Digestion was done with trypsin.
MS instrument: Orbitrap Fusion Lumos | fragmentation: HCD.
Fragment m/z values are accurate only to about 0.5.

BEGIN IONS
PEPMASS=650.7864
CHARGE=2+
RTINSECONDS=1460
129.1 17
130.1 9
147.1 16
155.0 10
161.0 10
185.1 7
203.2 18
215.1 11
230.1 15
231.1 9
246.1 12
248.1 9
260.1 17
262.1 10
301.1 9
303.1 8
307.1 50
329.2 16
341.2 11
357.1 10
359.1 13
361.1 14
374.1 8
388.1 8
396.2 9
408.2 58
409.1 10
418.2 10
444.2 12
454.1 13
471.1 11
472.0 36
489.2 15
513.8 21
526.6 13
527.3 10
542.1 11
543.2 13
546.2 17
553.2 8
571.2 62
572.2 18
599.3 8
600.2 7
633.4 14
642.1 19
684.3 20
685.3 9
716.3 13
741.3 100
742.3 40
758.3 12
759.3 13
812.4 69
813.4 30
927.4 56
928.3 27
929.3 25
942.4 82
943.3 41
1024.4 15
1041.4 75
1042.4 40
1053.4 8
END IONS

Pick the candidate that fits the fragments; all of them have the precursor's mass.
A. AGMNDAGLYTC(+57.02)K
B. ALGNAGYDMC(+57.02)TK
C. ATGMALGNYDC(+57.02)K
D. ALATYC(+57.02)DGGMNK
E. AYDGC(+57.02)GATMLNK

A, AGMNDAGLYTC(+57.02)K. Tally of matched b and y ions: 13 for A, 6 for B, 6 for C, 3 for D and 3 for E.

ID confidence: secure
Explained peaks: {"129.1": "b2", "147.1": "y1", "260.1": "b3", "307.1": "y2", "357.1": "b4-NH3", "374.1": "b4", "408.2": "y3", "409.1": "y3 13C", "471.1": "b5-H2O", "489.2": "b5", "542.1": "b6-H2O", "543.2": "b6-NH3", "553.2": "y4-H2O", "571.2": "y4", "572.2": "y4 13C", "599.3": "b7-H2O", "684.3": "y5", "685.3": "y5 13C", "741.3": "y6", "742.3": "y6 13C", "812.4": "y7", "813.4": "y7 13C", "927.4": "y8", "928.3": "y8 13C", "1024.4": "y9-NH3", "1041.4": "y9", "1042.4": "y9 13C"}